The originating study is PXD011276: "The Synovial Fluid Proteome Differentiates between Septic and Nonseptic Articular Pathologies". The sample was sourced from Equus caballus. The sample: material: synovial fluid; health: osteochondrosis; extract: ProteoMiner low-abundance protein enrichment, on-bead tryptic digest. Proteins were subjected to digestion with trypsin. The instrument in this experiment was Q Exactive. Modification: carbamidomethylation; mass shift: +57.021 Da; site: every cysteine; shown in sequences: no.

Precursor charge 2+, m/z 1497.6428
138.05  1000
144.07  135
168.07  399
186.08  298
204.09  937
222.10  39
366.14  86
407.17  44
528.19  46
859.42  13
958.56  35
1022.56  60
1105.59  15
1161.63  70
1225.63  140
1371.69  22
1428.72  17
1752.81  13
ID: not identified
Neutral mass: 2993.271 Da